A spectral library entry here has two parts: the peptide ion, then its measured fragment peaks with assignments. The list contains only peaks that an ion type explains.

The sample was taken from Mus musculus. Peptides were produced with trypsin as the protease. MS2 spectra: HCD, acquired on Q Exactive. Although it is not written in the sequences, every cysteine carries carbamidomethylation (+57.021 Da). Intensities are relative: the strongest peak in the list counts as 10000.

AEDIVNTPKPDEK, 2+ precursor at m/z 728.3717
173.091 / 1155 "a(2)"
201.087 / 1869 "b(2)"
258.145 / 1684 "y(2)-H2O"
276.154 / 6373 "y(2)"
316.113 / 10000 "b(3)"
401.202 / 4151 "a(4)"
429.198 / 4717 "b(4)"
488.234 / 4019 "y(4)"
528.266 / 1977 "b(5)"
628.328 / 3985 "y(11)²⁺"
713.380 / 5465 "y(6)"
719.353 / 1553 "prec-H2O²⁺"
814.426 / 1316 "y(7)"
928.469 / 9355 "y(8)"
1027.549 / 7651 "y(9)"
1180.576 / 4375 "b(11)"
Conf.: near certain

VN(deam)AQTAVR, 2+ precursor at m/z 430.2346
72.081 / 10000 "immonium V"
159.076 / 282 "int. N(deam)A-CO"
175.119 / 1022 "y(1)"
187.071 / 387 "int. N(deam)A"
215.103 / 1265 "b(2)"
286.139 / 230 "b(3)"
315.130 / 257 "int. N(deam)AQ"
345.224 / 415 "y(3)"
380.700 / 298 "y(7)²⁺"
446.272 / 1935 "y(4)"
574.327 / 2419 "y(5)"
645.362 / 1059 "y(6)"
743.364 / 366 "y(7)-NH3"
760.393 / 4470 "y(7)"
Conf.: near certain